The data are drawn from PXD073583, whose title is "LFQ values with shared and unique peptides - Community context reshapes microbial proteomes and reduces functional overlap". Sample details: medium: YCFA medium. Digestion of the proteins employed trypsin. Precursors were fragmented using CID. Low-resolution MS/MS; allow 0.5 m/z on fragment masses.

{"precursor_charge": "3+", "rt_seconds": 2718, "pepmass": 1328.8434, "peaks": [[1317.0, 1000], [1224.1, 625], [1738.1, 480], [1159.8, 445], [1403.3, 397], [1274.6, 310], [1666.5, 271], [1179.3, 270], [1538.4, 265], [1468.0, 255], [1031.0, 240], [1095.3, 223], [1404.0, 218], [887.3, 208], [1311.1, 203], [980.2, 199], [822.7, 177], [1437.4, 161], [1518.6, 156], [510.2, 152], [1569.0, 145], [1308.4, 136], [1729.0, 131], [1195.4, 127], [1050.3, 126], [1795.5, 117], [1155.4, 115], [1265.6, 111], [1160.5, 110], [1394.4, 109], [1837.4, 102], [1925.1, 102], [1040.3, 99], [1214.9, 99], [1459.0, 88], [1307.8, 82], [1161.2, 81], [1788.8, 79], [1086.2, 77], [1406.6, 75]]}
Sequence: EETTEEETTEEETGAEETGEETGSEDN[+0.9840]GSSEAVTDM[+15.9949]K, probability 85%; alternatively something unlisted, probability 15%
Elemental formula: C153H238N38O84S
Calculated monoisotopic mass: 3983.5241 Da
Mass error: -3.9 ppm
Share of listed intensity explained: 77%
Bond coverage: 18 of 36
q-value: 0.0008
Species: Butyrivibrio fibrisolvens
Residues whose order the peaks leave open: E1-E7, G19-E20, T22-D26, G28-V33, D35-K37
Ion assignments: 510.2 is y4, 1040.3 is y10, 1155.4 is y11, 822.7 is y16(2+), 887.3 is y17(2+), 980.2 is y19(2+), 1031.0 is y20(2+), 1095.3 is y21(2+), 1159.8 is y22(2+), 1195.4 is y23(2+), 1224.1 is y24(2+), 1274.6 is y25(2+), 1403.3 is y27(2+), 1468.0 is y28(2+), 1518.6 is y29(2+), 1569.0 is y30(2+), 1050.3 is b9, 1179.3 is b10, 1308.4 is b11, 1437.4 is b12, 1538.4 is b13, 1666.5 is b15, 1795.5 is b16, 1738.1 is b33(2+), 1788.8 is b34(2+), 1086.2 is y21-H2O(2+), 1214.9 is y24-H2O(2+), 1394.4 is y27-H2O(2+), 1459.0 is y28-H2O(2+), 1406.6 is b26-H2O(2+), 1729.0 is b33-H2O(2+), 1837.4 is b35-H2O(2+)